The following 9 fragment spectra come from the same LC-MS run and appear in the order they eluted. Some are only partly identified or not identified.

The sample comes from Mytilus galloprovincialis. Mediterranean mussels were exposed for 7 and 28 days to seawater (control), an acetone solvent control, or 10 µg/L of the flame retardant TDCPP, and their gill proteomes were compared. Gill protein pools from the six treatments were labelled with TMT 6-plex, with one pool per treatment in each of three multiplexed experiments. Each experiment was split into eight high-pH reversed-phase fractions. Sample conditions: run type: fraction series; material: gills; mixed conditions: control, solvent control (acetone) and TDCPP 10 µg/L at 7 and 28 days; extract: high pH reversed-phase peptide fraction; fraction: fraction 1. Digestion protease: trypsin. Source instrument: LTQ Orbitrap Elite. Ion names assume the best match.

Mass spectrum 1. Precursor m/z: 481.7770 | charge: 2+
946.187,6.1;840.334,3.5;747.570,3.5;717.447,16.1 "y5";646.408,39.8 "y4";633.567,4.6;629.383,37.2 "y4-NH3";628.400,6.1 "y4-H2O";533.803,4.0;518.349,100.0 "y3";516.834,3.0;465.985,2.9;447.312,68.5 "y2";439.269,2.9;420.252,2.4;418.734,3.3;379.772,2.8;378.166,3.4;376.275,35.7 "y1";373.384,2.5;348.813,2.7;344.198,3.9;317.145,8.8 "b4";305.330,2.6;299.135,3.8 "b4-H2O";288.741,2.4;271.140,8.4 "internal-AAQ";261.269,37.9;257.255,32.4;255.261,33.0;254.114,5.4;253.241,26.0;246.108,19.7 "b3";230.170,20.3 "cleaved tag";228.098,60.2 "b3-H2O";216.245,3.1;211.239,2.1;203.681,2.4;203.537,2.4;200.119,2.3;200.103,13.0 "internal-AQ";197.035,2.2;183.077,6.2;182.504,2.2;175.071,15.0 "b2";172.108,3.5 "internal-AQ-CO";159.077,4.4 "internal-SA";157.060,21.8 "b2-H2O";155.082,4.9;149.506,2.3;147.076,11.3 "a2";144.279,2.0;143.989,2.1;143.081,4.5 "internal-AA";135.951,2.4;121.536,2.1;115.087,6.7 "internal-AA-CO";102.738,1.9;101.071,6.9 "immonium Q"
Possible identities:
#1 SSAAQAAK[TMT6plex]	near certain
Mods: a TMT 6/10/11-plex tag on K8 | Chemical formula: C37[13C]4H72N11[15N]O14 | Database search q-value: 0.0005 | Protein's organism: Mytilus galloprovincialis | Order taken from the database: none

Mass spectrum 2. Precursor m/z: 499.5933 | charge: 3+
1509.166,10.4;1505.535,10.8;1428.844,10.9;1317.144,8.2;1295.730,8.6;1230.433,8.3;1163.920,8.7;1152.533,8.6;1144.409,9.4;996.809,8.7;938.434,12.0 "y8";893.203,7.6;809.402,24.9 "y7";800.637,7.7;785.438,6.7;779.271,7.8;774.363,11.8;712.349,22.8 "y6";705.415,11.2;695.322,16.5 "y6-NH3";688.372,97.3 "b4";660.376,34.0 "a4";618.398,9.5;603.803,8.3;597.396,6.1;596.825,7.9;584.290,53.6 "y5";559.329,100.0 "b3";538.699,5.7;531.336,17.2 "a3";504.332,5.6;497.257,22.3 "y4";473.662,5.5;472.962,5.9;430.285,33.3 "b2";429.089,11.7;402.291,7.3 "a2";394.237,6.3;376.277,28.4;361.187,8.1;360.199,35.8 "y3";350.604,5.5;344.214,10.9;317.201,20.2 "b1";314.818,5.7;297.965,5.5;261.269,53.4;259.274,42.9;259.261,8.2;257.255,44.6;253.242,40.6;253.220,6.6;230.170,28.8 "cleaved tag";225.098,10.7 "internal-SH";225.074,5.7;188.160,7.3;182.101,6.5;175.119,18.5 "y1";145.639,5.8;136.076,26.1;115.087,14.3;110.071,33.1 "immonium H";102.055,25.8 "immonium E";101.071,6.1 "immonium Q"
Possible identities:
#1 [TMT6plex]-SLEEPQSHANR	near certain
Mods: a TMT 6/10/11-plex tag on the N-terminus | Chemical formula: C59[13C]4H102N19[15N]O22 | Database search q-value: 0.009 | Order taken from the database: A9-N10

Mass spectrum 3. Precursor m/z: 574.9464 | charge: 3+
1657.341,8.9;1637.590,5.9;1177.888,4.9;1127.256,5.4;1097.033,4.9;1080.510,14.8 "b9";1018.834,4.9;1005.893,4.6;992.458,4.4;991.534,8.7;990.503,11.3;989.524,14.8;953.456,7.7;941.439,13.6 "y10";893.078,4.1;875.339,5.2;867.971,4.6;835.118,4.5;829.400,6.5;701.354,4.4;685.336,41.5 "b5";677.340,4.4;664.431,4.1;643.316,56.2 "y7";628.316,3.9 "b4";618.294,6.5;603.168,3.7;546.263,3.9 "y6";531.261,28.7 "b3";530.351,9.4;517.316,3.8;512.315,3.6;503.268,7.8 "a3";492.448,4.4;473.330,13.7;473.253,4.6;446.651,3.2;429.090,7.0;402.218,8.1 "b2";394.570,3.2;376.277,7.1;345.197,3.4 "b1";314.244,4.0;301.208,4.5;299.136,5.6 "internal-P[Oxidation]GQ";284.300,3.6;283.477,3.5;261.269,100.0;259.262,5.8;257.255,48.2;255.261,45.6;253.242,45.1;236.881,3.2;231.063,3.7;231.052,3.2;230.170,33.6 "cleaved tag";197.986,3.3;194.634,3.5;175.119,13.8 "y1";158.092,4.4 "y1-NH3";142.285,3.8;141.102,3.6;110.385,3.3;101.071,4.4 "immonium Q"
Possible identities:
#1 [TMT6plex]-DGEPGPP[Oxidation]GQPGSP[Oxidation]GGR	toss-up
#2 [TMT6plex]-DGEPGPP[Oxidation]GQP[Oxidation]GSPGGR	long shot
The doubt is over which residue is modified.

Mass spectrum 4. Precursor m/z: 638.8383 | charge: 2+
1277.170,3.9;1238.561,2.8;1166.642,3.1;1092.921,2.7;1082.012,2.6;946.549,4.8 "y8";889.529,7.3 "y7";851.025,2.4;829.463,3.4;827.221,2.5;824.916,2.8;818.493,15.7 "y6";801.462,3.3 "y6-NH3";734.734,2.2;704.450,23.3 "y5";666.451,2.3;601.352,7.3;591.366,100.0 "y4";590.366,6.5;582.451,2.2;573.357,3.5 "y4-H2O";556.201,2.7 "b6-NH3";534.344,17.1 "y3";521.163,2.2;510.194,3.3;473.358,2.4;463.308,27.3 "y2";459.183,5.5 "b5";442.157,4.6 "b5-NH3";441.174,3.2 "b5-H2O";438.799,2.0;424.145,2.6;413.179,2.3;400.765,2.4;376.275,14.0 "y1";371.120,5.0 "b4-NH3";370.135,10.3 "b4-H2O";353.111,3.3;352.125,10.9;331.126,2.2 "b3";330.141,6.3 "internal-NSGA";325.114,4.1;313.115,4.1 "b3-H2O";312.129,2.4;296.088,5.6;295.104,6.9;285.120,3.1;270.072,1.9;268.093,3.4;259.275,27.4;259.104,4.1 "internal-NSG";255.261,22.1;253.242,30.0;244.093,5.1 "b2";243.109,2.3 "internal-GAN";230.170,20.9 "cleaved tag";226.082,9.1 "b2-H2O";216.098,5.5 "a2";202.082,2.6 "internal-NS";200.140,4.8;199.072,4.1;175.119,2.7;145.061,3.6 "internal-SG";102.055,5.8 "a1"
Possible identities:
#1 ENSGANIGASK[TMT6plex]	near certain
Mods: a TMT 6/10/11-plex tag on K11 | Chemical formula: C49[13C]4H90N15[15N]O20 | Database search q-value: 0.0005 | Protein's organism: Mytilus galloprovincialis | Order taken from the database: E1-N2

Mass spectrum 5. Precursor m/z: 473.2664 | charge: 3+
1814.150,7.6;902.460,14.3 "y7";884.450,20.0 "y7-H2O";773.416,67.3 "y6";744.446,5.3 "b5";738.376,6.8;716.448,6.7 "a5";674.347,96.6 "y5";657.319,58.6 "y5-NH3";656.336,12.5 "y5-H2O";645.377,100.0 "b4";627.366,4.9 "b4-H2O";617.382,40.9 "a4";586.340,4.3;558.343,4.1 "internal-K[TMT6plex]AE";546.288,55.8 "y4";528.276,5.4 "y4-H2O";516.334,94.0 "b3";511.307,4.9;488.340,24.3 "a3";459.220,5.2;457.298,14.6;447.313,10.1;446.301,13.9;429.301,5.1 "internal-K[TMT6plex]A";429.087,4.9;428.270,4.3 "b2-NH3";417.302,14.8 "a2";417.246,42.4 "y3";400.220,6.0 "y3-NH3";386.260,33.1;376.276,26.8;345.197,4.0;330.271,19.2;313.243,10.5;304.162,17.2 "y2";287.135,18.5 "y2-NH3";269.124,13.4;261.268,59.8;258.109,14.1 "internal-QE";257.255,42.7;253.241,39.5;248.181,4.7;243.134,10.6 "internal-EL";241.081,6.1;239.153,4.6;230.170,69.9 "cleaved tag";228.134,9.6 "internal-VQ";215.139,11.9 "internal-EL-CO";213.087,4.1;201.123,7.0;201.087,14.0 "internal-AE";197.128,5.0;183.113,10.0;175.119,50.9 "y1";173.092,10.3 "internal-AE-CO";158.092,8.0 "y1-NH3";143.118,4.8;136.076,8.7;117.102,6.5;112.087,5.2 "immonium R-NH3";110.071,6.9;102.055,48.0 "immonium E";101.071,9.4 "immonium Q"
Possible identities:
#1 SK[TMT6plex]AEVQELER	near certain
Mods: a TMT 6/10/11-plex tag on K2 | Chemical formula: C57[13C]4H105N16[15N]O21 | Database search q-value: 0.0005 | Protein's organism: Mytilus galloprovincialis | Order taken from the database: S1-A3

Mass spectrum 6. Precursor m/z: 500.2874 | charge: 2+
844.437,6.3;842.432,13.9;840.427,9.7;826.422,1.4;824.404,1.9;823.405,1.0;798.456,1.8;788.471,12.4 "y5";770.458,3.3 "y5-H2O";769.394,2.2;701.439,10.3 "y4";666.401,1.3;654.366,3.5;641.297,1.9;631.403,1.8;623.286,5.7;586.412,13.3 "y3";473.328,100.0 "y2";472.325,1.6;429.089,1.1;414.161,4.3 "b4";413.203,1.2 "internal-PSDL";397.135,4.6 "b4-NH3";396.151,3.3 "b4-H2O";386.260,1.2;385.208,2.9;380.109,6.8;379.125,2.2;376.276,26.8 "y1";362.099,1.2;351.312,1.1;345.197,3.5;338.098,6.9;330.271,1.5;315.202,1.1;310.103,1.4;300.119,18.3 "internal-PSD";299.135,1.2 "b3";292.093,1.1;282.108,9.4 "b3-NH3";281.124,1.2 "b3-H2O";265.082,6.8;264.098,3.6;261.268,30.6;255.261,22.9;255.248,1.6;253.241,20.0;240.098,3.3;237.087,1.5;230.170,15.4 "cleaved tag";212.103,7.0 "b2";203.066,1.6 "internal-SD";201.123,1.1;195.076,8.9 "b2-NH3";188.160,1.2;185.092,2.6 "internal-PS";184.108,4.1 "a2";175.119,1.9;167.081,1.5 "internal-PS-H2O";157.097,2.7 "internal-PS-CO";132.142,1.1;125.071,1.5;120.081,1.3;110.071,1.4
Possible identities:
#1 NPSDLPK[TMT6plex]	near certain
Mods: a TMT 6/10/11-plex tag on K7 | Chemical formula: C41[13C]4H75N10[15N]O14 | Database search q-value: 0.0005 | Protein's organism: Mytilus galloprovincialis | Order taken from the database: N1-P2

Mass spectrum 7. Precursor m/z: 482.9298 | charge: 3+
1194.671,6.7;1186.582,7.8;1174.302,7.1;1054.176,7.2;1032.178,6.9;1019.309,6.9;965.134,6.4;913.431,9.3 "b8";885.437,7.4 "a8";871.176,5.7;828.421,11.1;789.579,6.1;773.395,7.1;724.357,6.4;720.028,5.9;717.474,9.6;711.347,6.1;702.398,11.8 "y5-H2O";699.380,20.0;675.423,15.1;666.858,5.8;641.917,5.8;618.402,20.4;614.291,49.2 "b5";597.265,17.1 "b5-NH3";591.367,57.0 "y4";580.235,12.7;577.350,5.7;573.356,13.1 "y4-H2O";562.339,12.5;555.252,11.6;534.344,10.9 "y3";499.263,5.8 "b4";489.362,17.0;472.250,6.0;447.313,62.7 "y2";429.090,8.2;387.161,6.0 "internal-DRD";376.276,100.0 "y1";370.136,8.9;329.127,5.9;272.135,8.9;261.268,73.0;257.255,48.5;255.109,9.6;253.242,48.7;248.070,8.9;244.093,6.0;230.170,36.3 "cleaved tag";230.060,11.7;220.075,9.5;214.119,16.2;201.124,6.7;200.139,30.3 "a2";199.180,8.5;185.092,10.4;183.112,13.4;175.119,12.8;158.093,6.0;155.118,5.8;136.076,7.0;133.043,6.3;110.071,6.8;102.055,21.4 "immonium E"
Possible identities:
#1 NLDRDIEGSAK[TMT6plex]	near certain
Mods: a TMT 6/10/11-plex tag on K11 | Chemical formula: C57[13C]4H104N17[15N]O22 | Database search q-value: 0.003 | Order taken from the database: N1-R4, I6-E7

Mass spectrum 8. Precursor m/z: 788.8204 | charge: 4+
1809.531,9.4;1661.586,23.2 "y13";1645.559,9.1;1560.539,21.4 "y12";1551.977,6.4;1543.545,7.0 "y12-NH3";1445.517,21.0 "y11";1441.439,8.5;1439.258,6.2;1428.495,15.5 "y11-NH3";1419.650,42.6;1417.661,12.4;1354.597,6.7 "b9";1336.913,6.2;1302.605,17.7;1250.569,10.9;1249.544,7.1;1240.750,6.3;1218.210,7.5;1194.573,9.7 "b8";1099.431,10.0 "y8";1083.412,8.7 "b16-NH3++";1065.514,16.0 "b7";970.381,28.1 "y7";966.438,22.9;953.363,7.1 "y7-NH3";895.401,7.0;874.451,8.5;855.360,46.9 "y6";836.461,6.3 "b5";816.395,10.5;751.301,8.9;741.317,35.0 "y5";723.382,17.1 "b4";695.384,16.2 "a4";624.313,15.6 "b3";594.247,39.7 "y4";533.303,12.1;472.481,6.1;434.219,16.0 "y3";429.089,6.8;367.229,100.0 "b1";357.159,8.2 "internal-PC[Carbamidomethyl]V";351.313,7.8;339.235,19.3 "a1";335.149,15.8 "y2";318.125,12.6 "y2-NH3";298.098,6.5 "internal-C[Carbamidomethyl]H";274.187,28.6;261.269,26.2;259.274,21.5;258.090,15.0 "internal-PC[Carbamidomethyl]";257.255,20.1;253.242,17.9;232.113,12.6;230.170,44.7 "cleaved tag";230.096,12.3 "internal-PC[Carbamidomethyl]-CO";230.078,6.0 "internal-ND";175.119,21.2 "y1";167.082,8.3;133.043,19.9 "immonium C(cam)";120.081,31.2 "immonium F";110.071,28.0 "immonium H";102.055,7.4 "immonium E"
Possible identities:
#1 [TMT6plex]-HPC[Carbamidomethyl]VINDEC[Carbamidomethyl]HTN[Deamidated]GEC[Carbamidomethyl]EDNFC[Carbamidomethyl]VC[Carbamidomethyl]R	very likely
Mods: a TMT 6/10/11-plex tag on the N-terminus, carbamidomethylation on C3, carbamidomethylation on C9, deamidation on N12, carbamidomethylation on C15, carbamidomethylation on C20 and carbamidomethylation on C22 | Chemical formula: C122[13C]4H191N38[15N]O46S5 | Protein's organism: Mytilus galloprovincialis | Order taken from the database: P2-C3, N6-D7, G13-C15

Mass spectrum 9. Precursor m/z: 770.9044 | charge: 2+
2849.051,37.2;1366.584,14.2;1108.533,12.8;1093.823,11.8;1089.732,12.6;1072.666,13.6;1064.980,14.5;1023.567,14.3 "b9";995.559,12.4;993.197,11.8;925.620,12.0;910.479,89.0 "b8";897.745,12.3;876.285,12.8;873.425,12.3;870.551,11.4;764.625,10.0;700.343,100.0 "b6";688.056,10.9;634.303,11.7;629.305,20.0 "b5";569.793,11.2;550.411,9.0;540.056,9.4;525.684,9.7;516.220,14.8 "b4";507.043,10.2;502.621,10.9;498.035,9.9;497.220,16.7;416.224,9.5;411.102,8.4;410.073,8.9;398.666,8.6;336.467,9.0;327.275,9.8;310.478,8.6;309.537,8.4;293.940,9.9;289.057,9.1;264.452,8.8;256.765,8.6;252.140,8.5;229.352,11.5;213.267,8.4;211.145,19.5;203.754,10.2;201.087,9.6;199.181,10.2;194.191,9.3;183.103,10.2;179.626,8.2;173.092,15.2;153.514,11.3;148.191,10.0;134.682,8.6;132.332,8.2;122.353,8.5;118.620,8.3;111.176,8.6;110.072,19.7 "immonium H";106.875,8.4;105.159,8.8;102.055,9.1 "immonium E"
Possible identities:
#1 HSQYLAPLIIAEAD	toss-up